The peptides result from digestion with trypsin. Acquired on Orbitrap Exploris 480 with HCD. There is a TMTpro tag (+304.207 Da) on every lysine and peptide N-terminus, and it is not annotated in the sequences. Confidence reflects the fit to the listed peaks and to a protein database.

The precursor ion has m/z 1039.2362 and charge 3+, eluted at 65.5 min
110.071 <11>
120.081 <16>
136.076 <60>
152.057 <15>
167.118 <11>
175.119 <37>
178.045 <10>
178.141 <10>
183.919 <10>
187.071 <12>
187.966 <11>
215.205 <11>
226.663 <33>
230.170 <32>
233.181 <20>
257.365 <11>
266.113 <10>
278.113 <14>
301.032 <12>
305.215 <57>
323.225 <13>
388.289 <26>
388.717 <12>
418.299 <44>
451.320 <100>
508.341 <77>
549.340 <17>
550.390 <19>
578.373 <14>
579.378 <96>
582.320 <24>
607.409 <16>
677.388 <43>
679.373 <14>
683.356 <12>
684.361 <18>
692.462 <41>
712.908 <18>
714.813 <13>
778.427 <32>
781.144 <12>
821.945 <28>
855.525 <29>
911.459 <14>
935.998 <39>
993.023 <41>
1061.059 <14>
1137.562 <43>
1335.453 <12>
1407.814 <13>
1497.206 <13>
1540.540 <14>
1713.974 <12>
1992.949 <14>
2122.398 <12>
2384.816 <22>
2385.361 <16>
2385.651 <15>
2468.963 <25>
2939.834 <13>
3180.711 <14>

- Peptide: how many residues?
  The peptide is 21 residues long.

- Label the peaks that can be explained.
  y1 +K (451.320), y2 +G (508.341), y3 +A (579.378), y4 +I (692.462), y5 +Y (855.525), b1 +I (418.299), b2 +M (549.340), b7^2 (677.388), b8^2 +A (712.908), b9^2 +M (778.427), b10^2 +S (821.945), b12^2 +LD (935.998), b14^2 +GG (993.023), internal-GE (187.071), internal-GGY (278.113), imm(Y) (136.076), tag ion (305.215)

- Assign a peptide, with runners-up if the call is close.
  IMKGEADAMSLDGGYLYIAGK (very high, 99%)